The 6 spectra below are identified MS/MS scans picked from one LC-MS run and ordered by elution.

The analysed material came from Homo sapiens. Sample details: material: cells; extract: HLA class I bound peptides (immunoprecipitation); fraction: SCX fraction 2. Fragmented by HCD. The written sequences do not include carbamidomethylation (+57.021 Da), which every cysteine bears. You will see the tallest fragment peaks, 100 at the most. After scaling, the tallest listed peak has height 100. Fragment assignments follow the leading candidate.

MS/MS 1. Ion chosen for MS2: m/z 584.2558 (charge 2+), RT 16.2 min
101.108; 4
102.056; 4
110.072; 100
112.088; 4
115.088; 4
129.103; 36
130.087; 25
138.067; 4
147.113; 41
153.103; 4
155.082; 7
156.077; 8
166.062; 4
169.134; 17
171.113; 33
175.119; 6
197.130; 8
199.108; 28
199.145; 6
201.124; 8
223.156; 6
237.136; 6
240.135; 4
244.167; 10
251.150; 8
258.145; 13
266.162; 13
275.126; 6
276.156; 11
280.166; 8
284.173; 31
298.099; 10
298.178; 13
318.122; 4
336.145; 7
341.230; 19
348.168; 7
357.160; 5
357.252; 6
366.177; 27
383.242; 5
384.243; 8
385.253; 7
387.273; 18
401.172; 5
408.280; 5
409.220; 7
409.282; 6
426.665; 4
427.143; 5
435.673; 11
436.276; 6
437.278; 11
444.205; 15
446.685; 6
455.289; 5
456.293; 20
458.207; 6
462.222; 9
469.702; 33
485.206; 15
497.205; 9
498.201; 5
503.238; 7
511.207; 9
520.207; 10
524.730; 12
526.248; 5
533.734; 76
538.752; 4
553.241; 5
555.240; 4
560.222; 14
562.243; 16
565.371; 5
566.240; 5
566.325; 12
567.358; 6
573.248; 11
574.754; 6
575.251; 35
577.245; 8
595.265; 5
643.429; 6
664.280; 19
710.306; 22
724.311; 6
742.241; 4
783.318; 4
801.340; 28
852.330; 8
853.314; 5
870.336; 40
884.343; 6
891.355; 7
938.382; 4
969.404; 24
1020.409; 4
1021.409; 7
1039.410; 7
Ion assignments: 147.11 y1, 284.17 y2, 444.21 y3, 573.25 y4, 710.31 y5, 870.34 y6, 435.67 y6++, 969.40 y7, 485.21 y7++, 533.73 y8++, 199.11 b2, 298.18 b3, 458.21 b4, 595.27 b5, 724.31 b6, 884.34 b7, 1021.41 b8, 511.21 b8++, 129.10 y1-H2O, 130.09 y1-NH3, 266.16 y2-H2O, 555.24 y4-H2O, 853.31 y6-NH3, 280.17 b3-H2O, 171.11 a2, 575.25 prec-H2O++, 169.13 internal-PV-CO, 197.13 internal-PV, 298.10 internal-CH, 357.16 internal-PVC, 427.14 internal-CHQ[Deamidated], 101.11 Imm-K, 110.07 Imm-H
Proposed peptide: TPVCHQ[Deamidated]CHK
Confidence in the match: secure, 99%
Modified residues: deamidation on Q6
Calculated monoisotopic mass: 1166.4961 Da
Cleavages seen: 8 of 8
Protein match: PDZ and LIM domain protein 7 (PDLIM7, Q9NR12)

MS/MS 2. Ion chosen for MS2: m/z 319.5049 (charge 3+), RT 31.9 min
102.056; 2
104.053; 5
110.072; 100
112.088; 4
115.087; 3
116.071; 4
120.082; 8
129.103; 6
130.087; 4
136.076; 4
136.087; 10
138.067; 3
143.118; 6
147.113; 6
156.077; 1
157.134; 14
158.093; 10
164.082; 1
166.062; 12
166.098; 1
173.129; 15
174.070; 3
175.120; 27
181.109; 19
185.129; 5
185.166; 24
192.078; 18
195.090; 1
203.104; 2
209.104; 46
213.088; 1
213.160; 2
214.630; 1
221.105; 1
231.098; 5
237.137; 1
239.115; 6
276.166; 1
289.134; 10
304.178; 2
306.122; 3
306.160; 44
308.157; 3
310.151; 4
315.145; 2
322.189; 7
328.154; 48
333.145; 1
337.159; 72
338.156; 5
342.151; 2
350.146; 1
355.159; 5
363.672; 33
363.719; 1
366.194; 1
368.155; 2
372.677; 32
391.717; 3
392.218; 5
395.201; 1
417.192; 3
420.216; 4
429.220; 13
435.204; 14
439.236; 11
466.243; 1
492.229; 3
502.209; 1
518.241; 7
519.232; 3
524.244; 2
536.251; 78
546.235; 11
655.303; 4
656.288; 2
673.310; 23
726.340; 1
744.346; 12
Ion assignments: 175.12 y1, 306.16 y2, 435.20 y3, 536.25 y4, 673.31 y5, 337.16 y5++, 744.35 y6, 372.68 y6++, 429.22 y7++, 213.16 b2, 158.09 y1-NH3, 289.13 y2-NH3, 417.19 y3-H2O, 518.24 y4-H2O, 655.30 y5-H2O, 656.29 y5-NH3, 328.15 y5-H2O++, 726.34 y6-H2O, 363.67 y6-H2O++, 420.22 y7-H2O++, 185.17 a2, 157.13 internal-IA-CO, 181.11 internal-AH-CO, 185.13 internal-IA, 203.10 internal-TQ[Deamidated]-CO, 209.10 internal-AH, 213.09 internal-TQ[Deamidated]-H2O, 221.11 internal-HT-H2O, 231.10 internal-TQ[Deamidated], 239.12 internal-HT, 310.15 internal-AHT, 322.19 internal-IAH, 350.15 internal-HTQ[Deamidated]-H2O, 368.16 internal-HTQ[Deamidated], 104.05 Imm-M, 110.07 Imm-H, 112.09 Imm-R-NH3
Proposed peptide: VIAHTQ[Deamidated]MR
Confidence in the match: secure, 99%
Modified residues: deamidation on Q6
Calculated monoisotopic mass: 955.4909 Da
Cleavages seen: 7 of 7
Protein match: Large ribosomal subunit protein uL3 (RPL3, P39023)

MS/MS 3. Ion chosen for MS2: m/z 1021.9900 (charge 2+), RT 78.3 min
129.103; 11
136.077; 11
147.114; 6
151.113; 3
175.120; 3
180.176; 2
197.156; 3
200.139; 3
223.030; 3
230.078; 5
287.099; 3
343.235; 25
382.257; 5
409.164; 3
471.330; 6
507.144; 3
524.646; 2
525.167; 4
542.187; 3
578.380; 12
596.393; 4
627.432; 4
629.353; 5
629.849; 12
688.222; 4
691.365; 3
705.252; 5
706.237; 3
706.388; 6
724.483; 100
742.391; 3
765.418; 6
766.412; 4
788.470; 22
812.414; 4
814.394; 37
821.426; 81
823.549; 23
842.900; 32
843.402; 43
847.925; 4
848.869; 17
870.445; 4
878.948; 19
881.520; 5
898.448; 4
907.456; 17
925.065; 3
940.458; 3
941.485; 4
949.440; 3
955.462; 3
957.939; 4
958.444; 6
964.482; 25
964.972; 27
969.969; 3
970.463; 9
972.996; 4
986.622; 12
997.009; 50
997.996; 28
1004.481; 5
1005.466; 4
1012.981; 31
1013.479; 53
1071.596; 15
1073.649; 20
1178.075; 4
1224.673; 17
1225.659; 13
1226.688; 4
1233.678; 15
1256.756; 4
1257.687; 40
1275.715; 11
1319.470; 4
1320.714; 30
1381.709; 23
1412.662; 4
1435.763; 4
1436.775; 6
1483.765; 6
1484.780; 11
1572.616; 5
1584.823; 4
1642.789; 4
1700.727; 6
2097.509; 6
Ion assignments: 147.11 y1, 343.24 y3, 471.33 y4, 627.43 y5, 724.48 y6, 823.55 y7, 986.62 y8, 1073.65 y9, 1233.68 y10, 1320.71 y11, 1483.77 y12, 742.39 y12++, 1584.82 y13, 821.43 y14++, 878.95 y15++, 907.46 y16++, 964.48 y17++, 230.08 b2, 287.10 b3, 1700.73 b15, 129.10 y1-H2O, 812.41 y14-H2O++, 898.45 y16-H2O++, 955.46 y17-H2O++, 542.19 b6-H2O, 705.25 b7-H2O, 706.24 b7-NH3, 1012.98 prec-H2O++, 1013.48 prec-NH3++, 382.26 internal-PRK, 578.38 internal-PRKPV, 136.08 Imm-Y
Proposed peptide: DNGN[Deamidated]GTYSCSYVPRKPVK
Confidence in the match: secure, 99%
Modified residues: deamidation on N4
Calculated monoisotopic mass: 2041.9527 Da
Cleavages seen: 16 of 17
Protein match: Filamin-A (FLNA, P21333)

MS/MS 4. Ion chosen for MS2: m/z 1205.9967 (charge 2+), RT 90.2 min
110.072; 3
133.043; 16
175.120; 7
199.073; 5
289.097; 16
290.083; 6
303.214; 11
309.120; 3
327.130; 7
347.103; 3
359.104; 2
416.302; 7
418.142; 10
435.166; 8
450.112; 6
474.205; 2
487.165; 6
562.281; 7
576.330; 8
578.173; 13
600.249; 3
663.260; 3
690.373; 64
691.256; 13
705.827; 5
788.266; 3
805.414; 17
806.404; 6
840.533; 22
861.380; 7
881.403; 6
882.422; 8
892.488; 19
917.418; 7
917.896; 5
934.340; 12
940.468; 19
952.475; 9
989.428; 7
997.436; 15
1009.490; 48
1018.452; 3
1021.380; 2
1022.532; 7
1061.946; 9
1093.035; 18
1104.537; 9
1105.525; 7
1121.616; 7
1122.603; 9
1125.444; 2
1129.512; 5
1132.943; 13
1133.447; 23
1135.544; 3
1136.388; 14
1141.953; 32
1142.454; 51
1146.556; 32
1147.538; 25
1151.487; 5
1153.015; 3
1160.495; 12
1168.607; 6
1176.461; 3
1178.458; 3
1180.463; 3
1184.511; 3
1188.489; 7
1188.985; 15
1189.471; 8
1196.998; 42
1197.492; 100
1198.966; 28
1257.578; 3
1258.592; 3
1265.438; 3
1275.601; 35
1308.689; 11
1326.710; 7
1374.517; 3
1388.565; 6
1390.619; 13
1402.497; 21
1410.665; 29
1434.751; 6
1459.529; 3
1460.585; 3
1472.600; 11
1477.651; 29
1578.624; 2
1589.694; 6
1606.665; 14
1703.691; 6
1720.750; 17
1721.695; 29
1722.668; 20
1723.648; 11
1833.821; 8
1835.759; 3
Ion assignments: 303.21 y2, 416.30 y3, 576.33 y4, 690.37 y5, 805.41 y6, 952.48 y7, 1009.49 y8, 1146.56 y9, 1275.60 y10, 1390.62 y11, 1477.65 y12, 1606.67 y13, 1720.75 y14, 1833.82 y15, 917.42 y15++, 997.44 y16++, 1061.95 y17++, 1141.95 y18++, 289.10 b3, 418.14 b4, 578.17 b5, 691.26 b6, 934.34 b8, 1021.38 b9, 1136.39 b10, 1265.44 b11, 1402.50 b12, 1459.53 b13, 1132.94 b19++, 1129.51 y9-NH3, 1257.58 y10-H2O, 1589.69 y13-NH3, 1703.69 y14-NH3, 1133.45 y18-NH3++, 788.27 b7-NH3, 663.26 a6, 1374.52 a12, 1197.00 prec-H2O++, 1197.49 prec-NH3++, 290.08 internal-CE, 347.10 internal-GCE, 450.11 internal-CEC, 110.07 Imm-H, 133.04 Imm-C(cam), 1142.45 y18++ isotope, 1258.59 y10-H2O isotope
Proposed peptide: AGCECLNESDEHGFDNCLRK
Confidence in the match: secure, 99%
Modified residues: only the fixed ones
Calculated monoisotopic mass: 2409.9736 Da
Cleavages seen: 18 of 19
Protein match: Thioredoxin-like protein 1 (TXNL1, O43396)

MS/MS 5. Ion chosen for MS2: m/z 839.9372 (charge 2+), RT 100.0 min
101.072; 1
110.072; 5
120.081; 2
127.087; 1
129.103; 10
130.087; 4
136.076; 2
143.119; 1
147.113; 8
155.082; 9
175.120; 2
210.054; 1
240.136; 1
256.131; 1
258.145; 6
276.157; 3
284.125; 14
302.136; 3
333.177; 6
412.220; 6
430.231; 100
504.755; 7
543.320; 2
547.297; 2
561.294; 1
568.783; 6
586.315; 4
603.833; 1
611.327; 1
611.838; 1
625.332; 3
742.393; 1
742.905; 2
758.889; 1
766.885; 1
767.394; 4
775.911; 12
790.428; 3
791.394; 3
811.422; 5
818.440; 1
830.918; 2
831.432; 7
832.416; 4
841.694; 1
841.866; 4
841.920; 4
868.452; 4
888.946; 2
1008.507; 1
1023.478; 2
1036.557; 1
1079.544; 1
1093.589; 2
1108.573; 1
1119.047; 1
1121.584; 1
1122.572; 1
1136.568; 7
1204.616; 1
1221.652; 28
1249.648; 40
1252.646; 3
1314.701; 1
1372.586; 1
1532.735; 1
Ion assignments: 147.11 y1, 276.16 y2, 333.18 y3, 430.23 y4, 543.32 y5, 1036.56 y11, 775.91 y16++, 586.32 b6, 811.42 b9, 868.45 b10, 1079.54 b12, 1136.57 b13, 568.78 b13++, 1249.65 b14, 625.33 b14++, 1532.74 b17, 766.89 b17++, 129.10 y1-H2O, 130.09 y1-NH3, 258.15 y2-H2O, 412.22 y4-H2O, 767.39 y16-NH3++, 101.07 a2, 1108.57 a13, 1221.65 a14, 830.92 prec-H2O++, 831.43 prec-NH3++, 127.09 internal-PG-CO, 155.08 internal-PG, 284.13 internal-PGE, 120.08 Imm-F
Proposed peptide: GAPGFRGPAGPNGIPGEK
Confidence in the match: secure, 99%
Modified residues: none
Calculated monoisotopic mass: 1677.8587 Da
Cleavages seen: 11 of 17
Protein match: Collagen alpha-1(III) chain (COL3A1, P02461)

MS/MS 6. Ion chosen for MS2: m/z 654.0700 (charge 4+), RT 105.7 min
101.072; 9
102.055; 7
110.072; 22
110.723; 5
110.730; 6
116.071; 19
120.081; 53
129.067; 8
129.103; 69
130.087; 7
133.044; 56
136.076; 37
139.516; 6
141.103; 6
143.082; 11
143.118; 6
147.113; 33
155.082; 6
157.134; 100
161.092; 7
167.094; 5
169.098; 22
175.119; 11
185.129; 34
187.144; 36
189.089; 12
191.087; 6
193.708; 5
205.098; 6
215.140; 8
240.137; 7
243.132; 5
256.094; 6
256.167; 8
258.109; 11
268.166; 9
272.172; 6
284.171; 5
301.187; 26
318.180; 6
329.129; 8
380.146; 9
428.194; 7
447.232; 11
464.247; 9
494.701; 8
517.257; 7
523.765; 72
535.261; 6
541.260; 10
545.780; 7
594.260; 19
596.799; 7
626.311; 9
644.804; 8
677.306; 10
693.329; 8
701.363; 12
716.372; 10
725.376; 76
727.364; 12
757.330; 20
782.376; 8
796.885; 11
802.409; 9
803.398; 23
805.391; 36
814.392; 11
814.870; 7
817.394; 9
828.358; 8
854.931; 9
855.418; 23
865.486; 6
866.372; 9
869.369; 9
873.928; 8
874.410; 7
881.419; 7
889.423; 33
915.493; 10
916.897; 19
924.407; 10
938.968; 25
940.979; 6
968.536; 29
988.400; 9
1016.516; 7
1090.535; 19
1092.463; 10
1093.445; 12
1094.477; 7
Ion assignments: 147.11 y1, 167.09 y3++, 701.36 y6, 802.41 y7, 915.49 y8, 725.38 y14++, 805.39 y15++, 854.93 y16++, 938.97 y18++, 626.31 y18+++, 189.09 b2, 129.10 y1-H2O, 130.09 y1-NH3, 596.80 y11-H2O++, 716.37 y14-H2O++, 796.89 y15-NH3++, 258.11 b3-H2O, 161.09 a2, 240.14 internal-PAA, 268.17 internal-PAV, 329.13 internal-CPA, 535.26 internal-PAAGHT, 102.06 Imm-E, 110.07 Imm-H, 133.04 Imm-C(cam)
Proposed peptide: STSSTLCPAVCPAAGHTLTPDREGK
Confidence in the match: probable, 90%
Modified residues: only the fixed ones
Calculated monoisotopic mass: 2612.2323 Da
Cleavages seen: 10 of 24
Protein match: Guanine nucleotide exchange factor for Rab-3A (RAB3IL1, Q8TBN0)